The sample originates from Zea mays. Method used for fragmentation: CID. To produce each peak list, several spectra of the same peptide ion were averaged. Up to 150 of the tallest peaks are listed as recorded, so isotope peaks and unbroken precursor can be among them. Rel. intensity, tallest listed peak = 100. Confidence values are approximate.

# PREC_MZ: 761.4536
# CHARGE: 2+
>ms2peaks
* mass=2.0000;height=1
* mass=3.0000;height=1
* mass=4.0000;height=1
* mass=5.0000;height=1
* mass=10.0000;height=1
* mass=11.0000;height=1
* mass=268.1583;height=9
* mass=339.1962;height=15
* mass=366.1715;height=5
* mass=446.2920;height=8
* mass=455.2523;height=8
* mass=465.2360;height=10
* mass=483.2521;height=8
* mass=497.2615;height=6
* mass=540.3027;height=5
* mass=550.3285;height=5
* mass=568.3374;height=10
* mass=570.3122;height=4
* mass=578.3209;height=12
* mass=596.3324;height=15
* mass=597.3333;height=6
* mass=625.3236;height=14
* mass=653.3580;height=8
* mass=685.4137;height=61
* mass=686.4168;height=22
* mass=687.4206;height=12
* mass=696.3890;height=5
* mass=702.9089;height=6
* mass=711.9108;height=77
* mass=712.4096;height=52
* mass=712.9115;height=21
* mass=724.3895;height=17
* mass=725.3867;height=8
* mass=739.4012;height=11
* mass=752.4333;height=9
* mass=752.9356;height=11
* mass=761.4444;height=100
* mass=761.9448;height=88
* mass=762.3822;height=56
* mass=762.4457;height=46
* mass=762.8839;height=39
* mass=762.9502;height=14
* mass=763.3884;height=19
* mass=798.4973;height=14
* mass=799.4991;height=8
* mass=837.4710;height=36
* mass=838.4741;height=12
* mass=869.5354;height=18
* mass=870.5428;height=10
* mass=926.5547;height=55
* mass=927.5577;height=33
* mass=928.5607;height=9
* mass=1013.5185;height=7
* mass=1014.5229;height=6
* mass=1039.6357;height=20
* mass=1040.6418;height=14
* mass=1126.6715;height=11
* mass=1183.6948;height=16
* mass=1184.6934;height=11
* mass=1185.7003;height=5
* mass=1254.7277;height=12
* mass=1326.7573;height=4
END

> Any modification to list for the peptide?
Modifications to report: none.

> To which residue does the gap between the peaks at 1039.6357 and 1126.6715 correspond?
They sit 87.0358 apart, and that matches serine (S) (residue mass 87.0320).

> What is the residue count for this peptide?
It has 17 residues.

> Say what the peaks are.
y(4) 446.2920 | y(7) 685.4137 | y(8) 798.4973 | y(9) 869.5354 | y(10) 926.5547 | y(11) 1039.6357 | y(12) 1126.6715 | y(13) 1183.6948 | y(14) 1254.7277 | y(16)++ 711.9108 | b(3) 268.1583 | b(4) 339.1962 | b(6) 483.2521 | b(7) 596.3324 | b(8) 653.3580 | b(9) 724.3895 | b(10) 837.4710 | y(16)-H2O++ 702.9089 | b(6)-H2O 465.2360 | b(7)-H2O 578.3209 | a(6) 455.2523 | a(7) 568.3374 | a(9) 696.3890 | precursor-H2O++ 752.4333 | precursor-NH3++ 752.9356 | precursor++ 761.4444 | internal-PAAGSL 497.2615 | b(7) iso1 597.3333 | y(7) iso1 686.4168 | y(7) iso2 687.4206 | y(16)++ iso1 712.4096 | y(16)++ iso2 712.9115 | b(9) iso1 725.3867 | precursor++ iso1 761.9448 | precursor++ iso2 762.4457 | precursor++ iso3 762.9502 | y(8) iso1 799.4991 | b(10) iso1 838.4741 | y(9) iso1 870.5428 | y(10) iso1 927.5577 | y(10) iso2 928.5607 | y(11) iso1 1040.6418 | y(13) iso1 1184.6934 | y(13) iso2 1185.7003

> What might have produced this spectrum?
VPAAGSLGALPAASLVK
Confidence in the match: near certain, 99%